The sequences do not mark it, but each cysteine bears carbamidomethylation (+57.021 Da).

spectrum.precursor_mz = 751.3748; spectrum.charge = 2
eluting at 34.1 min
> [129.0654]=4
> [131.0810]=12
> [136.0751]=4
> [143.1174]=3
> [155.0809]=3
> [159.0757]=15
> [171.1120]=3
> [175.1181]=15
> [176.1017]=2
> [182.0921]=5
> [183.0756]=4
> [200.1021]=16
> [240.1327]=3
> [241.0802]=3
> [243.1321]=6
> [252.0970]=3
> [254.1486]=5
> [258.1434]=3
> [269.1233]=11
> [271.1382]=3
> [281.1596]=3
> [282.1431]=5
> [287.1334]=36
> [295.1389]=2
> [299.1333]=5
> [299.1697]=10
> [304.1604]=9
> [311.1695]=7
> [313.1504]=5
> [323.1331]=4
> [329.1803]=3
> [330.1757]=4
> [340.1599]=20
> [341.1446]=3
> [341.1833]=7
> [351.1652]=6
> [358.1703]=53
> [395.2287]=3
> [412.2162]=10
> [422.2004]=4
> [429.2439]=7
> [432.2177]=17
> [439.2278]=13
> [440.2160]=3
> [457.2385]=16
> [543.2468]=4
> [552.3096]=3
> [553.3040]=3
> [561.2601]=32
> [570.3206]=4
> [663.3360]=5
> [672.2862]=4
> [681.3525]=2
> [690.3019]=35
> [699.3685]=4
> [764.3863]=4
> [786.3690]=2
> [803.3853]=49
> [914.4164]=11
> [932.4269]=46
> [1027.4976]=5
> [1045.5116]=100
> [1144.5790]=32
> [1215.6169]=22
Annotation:
  131.0810 a2
  143.1174 AV-CO internal
  159.0757 b2
  171.1120 AV internal
  175.1181 y1
  200.1021 AQ internal
  243.1321 LE internal
  269.1233 b3-H2O
  271.1382 AQA internal
  287.1334 b3
  299.1697 QAV internal
  304.1604 y2
  330.1757 a4
  340.1599 b4-H2O
  341.1446 b4-NH3
  358.1703 b4
  429.2439 a5
  432.2177 y3
  439.2278 b5-H2O
  440.2160 b5-NH3
  457.2385 b5
  543.2468 y4-H2O
  552.3096 b6-H2O
  561.2601 y4
  570.3206 b6
  663.3360 y11-H2O(2+)
  672.2862 y5-H2O
  681.3525 b7-H2O
  690.3019 y5
  699.3685 b7
  803.3853 y6
  914.4164 y7-H2O
  932.4269 y7
  1027.4976 y8-H2O
  1045.5116 y8
  1144.5790 y9
  1215.6169 y10
Call: SAQAVLELEEQER
Match probability: 0.99
Also possible: none
Modifications: none
Elemental formula: C62H104N18O25
Monoisotopic mass: 1500.7420 Da
Source protein: RIB43A-like with coiled-coils protein 1 (RIBC1, Q8N443)
Location: 317-329
Protein's organism: Homo sapiens

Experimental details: The sample was sourced from Homo sapiens. Spectra were acquired by HCD fragmentation.